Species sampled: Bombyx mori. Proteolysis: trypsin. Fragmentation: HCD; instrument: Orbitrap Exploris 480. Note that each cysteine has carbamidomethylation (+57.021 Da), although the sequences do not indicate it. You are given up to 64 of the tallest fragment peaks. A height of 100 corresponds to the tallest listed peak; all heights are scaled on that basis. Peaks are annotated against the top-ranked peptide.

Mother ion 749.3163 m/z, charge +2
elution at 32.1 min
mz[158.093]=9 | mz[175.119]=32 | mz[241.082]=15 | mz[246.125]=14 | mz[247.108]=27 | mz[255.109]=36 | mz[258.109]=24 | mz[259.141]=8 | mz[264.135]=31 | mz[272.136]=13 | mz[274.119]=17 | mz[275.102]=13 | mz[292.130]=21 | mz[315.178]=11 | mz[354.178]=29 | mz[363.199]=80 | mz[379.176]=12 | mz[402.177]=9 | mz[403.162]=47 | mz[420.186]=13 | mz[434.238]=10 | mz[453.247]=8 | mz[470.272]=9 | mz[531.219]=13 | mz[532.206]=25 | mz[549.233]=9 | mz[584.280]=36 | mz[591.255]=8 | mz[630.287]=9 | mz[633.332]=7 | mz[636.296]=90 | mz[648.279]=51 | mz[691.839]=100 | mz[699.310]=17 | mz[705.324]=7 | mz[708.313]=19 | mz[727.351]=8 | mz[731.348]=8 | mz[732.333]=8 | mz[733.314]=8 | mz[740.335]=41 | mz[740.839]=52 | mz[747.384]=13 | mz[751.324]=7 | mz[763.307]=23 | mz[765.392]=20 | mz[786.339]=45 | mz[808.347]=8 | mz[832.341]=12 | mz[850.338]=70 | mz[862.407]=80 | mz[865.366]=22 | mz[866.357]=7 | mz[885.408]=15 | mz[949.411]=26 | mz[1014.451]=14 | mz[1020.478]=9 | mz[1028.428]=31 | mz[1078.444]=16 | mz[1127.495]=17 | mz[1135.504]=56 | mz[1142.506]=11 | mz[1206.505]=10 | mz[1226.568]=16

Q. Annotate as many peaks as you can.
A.
- 175.119: y1
- 379.176: y3
- 591.255: y5
- 648.279: y6
- 763.307: y7
- 850.338: y8
- 949.411: y9
- 1078.444: y10
- 1206.505: y11
- 292.130: b2
- 420.186: b3
- 549.233: b4
- 158.093: y1-17
- 315.178: y3-64
- 584.280: y6-64
- 699.310: y7-64
- 786.339: y8-64
- 885.408: y9-64
- 1014.451: y10-64
- 1142.506: y11-64
- 274.119: b2-18
- 275.102: b2-17
- 402.177: b3-18
- 403.162: b3-17
- 531.219: b4-18
- 532.206: b4-17
- 630.287: b5-18
- 832.341: b7-18
- 264.135: a2

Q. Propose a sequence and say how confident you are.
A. QYQEVSN(+0.98)GPDM(+15.99)GR
Match confidence: confident, 99%

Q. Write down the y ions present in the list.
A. y1, y3, y5, y6, y7, y8, y9, y10 and y11.